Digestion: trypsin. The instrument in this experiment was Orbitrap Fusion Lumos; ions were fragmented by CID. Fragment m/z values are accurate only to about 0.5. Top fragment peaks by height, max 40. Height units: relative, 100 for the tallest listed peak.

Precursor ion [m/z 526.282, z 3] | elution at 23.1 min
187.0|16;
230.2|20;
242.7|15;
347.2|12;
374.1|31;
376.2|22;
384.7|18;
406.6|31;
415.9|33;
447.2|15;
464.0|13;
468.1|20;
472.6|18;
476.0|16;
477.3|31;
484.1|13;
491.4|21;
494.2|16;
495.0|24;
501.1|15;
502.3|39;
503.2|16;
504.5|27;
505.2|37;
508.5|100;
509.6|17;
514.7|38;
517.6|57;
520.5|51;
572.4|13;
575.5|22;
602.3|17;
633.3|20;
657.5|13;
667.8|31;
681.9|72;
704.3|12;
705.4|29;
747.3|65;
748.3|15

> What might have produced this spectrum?
TLK(+229.16)EENMQQAR 99%

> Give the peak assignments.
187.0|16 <?>;
230.2|20 <?>;
242.7|15 <?>;
347.2|12 <?>;
374.1|31 <y3 or y6++>;
376.2|22 <?>;
384.7|18 <?>;
406.6|31 <?>;
415.9|33 <b5++>;
447.2|15 <?>;
464.0|13 <b6-H2O++>;
468.1|20 <?>;
472.6|18 <b6++>;
476.0|16 <?>;
477.3|31 <?>;
484.1|13 <y4-H2O>;
491.4|21 <?>;
494.2|16 <?>;
495.0|24 <?>;
501.1|15 <?>;
502.3|39 <y4>;
503.2|16 <?>;
504.5|27 <?>;
505.2|37 <?>;
508.5|100 <?>;
509.6|17 <?>;
514.7|38 <?>;
517.6|57 <?>;
520.5|51 <precursor-H2O+++>;
572.4|13 <b3>;
575.5|22 <?>;
602.3|17 <b8++>;
633.3|20 <y5>;
657.5|13 <b9-H2O++>;
667.8|31 <?>;
681.9|72 <y9++>;
704.3|12 <?>;
705.4|29 <?>;
747.3|65 <y6>;
748.3|15 <y6 13C>

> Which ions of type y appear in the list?
y4, y5, y6 and y9.